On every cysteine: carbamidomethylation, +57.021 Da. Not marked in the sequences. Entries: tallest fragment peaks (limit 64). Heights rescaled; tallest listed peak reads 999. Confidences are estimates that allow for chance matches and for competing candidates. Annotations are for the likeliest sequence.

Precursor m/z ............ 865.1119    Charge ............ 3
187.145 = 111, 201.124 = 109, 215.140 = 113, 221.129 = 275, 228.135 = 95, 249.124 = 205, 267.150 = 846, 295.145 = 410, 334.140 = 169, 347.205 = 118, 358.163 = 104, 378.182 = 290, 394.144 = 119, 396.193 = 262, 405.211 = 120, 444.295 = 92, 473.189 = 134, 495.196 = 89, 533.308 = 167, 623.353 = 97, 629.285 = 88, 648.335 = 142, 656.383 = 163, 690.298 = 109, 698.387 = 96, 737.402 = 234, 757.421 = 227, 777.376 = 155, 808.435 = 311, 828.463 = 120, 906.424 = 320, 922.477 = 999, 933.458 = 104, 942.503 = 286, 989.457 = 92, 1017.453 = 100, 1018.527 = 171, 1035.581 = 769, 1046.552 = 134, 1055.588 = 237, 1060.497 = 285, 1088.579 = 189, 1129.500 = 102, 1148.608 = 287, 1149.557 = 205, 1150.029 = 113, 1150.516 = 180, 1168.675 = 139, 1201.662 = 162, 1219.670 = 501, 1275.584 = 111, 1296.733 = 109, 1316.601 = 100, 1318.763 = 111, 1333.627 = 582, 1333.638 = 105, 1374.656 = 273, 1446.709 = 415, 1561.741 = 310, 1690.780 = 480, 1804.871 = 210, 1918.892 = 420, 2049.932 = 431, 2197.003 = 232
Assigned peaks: y3 +ATR 347.205 | y5 +YI 623.353 | y6 +N 737.402 | y7 +A 808.435 | y8 +N 922.477 | y12 1318.763 | b7 690.298 | b9 +K(+43.01)Q 989.457 | b10 +A 1060.497 | b12 +SQ 1275.584 | b13 +V 1374.656 | y9-NH3 1018.527 | b12-H2O^2 629.285
Sequences that fit:
1) MMGAEGLK(+43.01)QASQVAILNANYIATR (35%)
2) none of these (65%)
Precursor neutral mass: 2592.314 Da

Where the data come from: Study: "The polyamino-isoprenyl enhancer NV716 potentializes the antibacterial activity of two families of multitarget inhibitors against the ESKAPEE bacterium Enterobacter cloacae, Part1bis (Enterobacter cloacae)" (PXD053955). Biological source: Enterobacter cloacae. The sample: strain: ATCC 23355; material: cell lysate; extract: streptavidin enrichment of click-labelled proteins. Proteolytic enzyme: trypsin. Analysis was carried out on Q Exactive Plus. Peaks come from MaxQuant's processed lists, in which most multiply charged fragments are given as 1+.